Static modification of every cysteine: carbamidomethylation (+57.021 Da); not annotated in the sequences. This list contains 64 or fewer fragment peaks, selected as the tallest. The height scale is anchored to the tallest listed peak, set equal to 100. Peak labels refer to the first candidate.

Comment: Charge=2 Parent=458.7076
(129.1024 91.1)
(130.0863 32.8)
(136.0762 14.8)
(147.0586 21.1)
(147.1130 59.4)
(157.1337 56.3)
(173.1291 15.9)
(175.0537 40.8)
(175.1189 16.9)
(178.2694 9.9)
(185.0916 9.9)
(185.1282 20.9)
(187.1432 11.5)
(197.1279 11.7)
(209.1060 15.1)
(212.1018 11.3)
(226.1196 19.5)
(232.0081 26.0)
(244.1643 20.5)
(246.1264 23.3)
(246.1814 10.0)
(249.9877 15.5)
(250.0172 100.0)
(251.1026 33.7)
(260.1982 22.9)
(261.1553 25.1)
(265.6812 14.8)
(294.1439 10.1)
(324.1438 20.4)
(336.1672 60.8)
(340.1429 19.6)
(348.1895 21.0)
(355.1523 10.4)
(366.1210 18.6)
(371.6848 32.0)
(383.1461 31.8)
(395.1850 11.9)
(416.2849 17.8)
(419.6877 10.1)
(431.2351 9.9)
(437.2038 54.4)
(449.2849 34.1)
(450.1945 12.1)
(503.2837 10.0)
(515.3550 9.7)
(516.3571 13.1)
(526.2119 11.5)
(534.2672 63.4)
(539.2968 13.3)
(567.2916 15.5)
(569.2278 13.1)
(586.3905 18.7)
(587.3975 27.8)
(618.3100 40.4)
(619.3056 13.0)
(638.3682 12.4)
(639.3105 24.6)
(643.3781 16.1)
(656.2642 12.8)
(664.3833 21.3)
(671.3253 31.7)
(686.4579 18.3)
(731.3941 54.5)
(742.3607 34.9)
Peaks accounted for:
| m/z | ion |
|---|---|
| 147.1130 | y_1+ +K |
| 261.1553 | y_2+ +N |
| 348.1895 | y_3+ +S |
| 534.2672 | y_4+ +W |
| 671.3253 | y_5+ +H |
| 336.1672 | y_5++ |
| 742.3607 | y_6+ +A |
| 371.6848 | y_6++ |
| 175.0537 | b_1+ +[Carbamyl]-M |
| 383.1461 | b_3+ +AH |
| 569.2278 | b_4+ +W |
| 656.2642 | b_5+ +S |
| 129.1024 | y_1-H2O+ |
| 130.0863 | y_1-NH3+ |
| 147.0586 | a_1+ |
| 355.1523 | a_3+ |
| 450.1945 | parent-NH3++ |
| 395.1850 | AHW internal |
Proposed peptide: [Carbamyl]-MAHWSNK
Posterior probability: 0.90
Chemical formula: C39H57N13O11S | Calculated monoisotopic mass: 915.4021 Da | Cleavages seen: 6 of 6 | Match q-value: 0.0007 | Source protein: Glutathione S-transferase Mu 1 (Gstm1, P10649) | Species: Mus musculus | Stretches of unproven order: none

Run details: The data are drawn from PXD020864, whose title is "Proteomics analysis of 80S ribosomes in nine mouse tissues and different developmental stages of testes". Taxonomy: Mus musculus. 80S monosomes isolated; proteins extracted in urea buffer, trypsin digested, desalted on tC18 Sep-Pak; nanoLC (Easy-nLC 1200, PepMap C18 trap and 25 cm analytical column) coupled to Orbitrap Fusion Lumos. Digestion enzyme: trypsin. Run on Orbitrap Fusion Lumos, fragmented with HCD.